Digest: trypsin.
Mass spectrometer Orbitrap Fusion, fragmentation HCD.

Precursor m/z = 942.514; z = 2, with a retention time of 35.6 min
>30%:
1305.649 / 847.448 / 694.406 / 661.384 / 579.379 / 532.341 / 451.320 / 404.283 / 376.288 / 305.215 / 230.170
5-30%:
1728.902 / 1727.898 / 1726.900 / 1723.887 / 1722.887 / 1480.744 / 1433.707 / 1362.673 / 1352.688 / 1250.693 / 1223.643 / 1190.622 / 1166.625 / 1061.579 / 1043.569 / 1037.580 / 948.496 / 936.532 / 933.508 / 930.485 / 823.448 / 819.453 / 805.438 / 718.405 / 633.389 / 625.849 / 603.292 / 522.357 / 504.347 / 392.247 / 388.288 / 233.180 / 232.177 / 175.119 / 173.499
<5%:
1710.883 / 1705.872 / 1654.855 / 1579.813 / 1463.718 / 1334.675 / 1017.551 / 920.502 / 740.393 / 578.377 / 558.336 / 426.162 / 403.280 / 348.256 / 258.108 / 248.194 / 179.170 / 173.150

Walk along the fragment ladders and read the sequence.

Taking the precursor at m/z 942.514 with its charge of 2+, we get a neutral mass of 1883.013 Da.

y fragments, read from the C-terminus, starting with one water and one proton (19.018):
y1 451.320: +432.302 = K(+304.21)
y2 522.357: +71.037 = A
y3 579.379: +57.022 = G
y4 694.406: +115.027 = D
y5 823.448: +129.042 = E
y6 936.532: +113.084 = L/I
y7 1037.580: +101.048 = T
y8 1166.625: +129.045 = E
y9 1223.643: +57.018 = G
y10 1352.688: +129.045 = E
y11 1480.744: +128.056 = Q
Spacing between the final y ion and MH+: 403.28 = V with the terminal +304.21

For the b series, read from the N-terminus and start from a proton (1.007):
b1 404.283: +403.276 = V with the terminal +304.21
b2 532.341: +128.058 = Q
b3 661.384: +129.043 = E
b4 718.405: +57.021 = G
b5 847.448: +129.043 = E
b6 948.496: +101.048 = T
b7 1061.579: +113.083 = L/I
b8 1190.622: +129.043 = E
b9 1305.649: +115.027 = D
b10 1362.673: +57.024 = G
b11 1433.707: +71.034 = A
Taking water and the last b ion from MH+ leaves 432.30 = K(+304.21)

Match = [TMTpro]-VQEGETIEDGAK[TMTpro], mass (calc.) = 1883.013 Da. The mass differences alone cannot distinguish L from I.

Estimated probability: 0.99
Peak assignments:
int. QE 258.108
cleaved tag 305.215
a1 376.288
b1 404.283
y1 451.320
a2 504.347
y2 522.357
b2 532.341
y3 579.379
a3 633.389
b3 661.384
y4 694.406
b4 718.405
y5-H2O 805.438
a5 819.453
y5 823.448
b5 847.448
a6 920.502
b6-H2O 930.485
p-H2O^2 933.508
y6 936.532
b6 948.496
y7 1037.580
b7-H2O 1043.569
b7 1061.579
y8 1166.625
b8 1190.622
y9 1223.643
b9 1305.649
y10-H2O 1334.675
y10 1352.688
b10 1362.673
b11 1433.707
y11-NH3 1463.718
y11 1480.744